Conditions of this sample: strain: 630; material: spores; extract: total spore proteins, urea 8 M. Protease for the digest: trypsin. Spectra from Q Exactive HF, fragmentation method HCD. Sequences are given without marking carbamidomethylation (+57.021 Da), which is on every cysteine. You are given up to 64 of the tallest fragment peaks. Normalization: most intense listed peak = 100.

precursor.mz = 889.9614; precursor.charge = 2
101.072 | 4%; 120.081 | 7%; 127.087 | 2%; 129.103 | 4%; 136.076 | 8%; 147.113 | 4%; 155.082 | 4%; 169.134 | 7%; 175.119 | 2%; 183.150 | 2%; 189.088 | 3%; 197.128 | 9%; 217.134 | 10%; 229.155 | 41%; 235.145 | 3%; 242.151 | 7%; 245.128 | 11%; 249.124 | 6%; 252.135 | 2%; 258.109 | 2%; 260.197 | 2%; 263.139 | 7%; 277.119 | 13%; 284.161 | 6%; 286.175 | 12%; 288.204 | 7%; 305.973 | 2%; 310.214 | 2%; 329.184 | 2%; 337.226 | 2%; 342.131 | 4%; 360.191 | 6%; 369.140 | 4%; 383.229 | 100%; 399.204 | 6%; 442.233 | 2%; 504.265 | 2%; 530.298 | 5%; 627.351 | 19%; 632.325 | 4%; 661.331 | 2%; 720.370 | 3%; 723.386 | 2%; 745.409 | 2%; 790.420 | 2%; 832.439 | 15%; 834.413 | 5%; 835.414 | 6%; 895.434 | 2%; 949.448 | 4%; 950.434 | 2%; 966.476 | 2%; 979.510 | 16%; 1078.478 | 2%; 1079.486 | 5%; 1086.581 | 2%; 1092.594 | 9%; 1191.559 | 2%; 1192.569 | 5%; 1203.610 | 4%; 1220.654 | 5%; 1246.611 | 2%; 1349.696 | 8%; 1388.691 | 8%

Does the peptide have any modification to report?
No, none.

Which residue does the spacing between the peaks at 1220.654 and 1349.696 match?
gap=129.042; residue=glutamate (E); residue mass=129.043

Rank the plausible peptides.
TSLQEQLFSLQDELK
Certainty: 0.99

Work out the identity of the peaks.
y1 (147.113) | y2 (260.197) | y4 (504.265) | y5 (632.325) | y6 (745.409) | y7 (832.439) | y8 (979.510) | y9 (1092.594) | y10 (1220.654) | y11 (1349.696) | b2 (189.088) | y1-H2O (129.103) | b3-H2O (284.161) | Q immonium (101.072) | F immonium (120.081)
Likely co-fragmented peptide: FEIPVIEDNPYGDLR, 2+, precursor 888.94. Ions: y1 (175.119) | b2 (277.119) | y2 (288.204) | y6 (720.370) | y7 (834.413) | y9 (1078.478) | y10 (1191.559)